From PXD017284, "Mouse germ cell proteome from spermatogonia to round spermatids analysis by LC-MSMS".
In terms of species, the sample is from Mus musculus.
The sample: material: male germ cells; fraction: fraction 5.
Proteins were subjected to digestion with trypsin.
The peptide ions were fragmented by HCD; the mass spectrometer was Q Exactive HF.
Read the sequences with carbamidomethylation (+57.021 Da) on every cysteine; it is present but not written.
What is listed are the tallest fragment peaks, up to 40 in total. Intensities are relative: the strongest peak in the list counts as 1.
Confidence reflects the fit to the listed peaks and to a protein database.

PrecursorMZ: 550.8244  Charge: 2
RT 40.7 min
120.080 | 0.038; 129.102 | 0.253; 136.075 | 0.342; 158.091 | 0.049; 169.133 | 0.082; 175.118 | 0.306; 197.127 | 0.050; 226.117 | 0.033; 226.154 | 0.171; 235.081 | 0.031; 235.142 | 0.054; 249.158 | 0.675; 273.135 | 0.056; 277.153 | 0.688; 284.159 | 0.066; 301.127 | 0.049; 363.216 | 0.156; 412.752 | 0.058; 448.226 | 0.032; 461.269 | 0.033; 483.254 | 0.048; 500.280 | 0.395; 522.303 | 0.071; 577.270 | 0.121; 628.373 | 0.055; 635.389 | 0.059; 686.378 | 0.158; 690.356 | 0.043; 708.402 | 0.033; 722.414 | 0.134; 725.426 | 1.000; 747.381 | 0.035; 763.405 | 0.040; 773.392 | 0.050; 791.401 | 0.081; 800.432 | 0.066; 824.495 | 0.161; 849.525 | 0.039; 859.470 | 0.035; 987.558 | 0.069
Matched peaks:
m/z 175.118: y(1)+ +R
m/z 500.280: y(4)+ +PLD
m/z 628.373: y(5)+ +K
m/z 725.426: y(6)+ +P
m/z 363.216: y(6)++
m/z 824.495: y(7)+ +V
m/z 412.752: y(7)++
m/z 987.558: y(8)+ +Y
m/z 277.153: b(2)+ +IY
m/z 158.091: y(1)-NH3+
m/z 483.254: y(4)-NH3+
m/z 708.402: y(6)-NH3+
m/z 249.158: a(2)+
m/z 169.133: internal-VP-CO
m/z 197.127: internal-VP
m/z 226.154: internal-PK
m/z 136.075: immonium Y
Match: IYVPKPLDR [confident, 99%]
Modified residues: none; Monoisotopic mass: 1099.6390 Da; Matched intensity: 73%; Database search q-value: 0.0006; From protein: Protein O-glucosyltransferase 3 (Poglut3, G5E897); Organism: Mus musculus; Neutral mass: 1099.634 Da
Probable co-eluting peptide: RYQEITHSIYLAR/3 at m/z 550.63, with b(3)+ 448.226, y(4)+ 522.303, b(4)+ 577.270, y(5)+ 635.389, b(5)+ 690.356, y(6)+ 722.414, b(6)+ 791.401, y(7)+ 859.470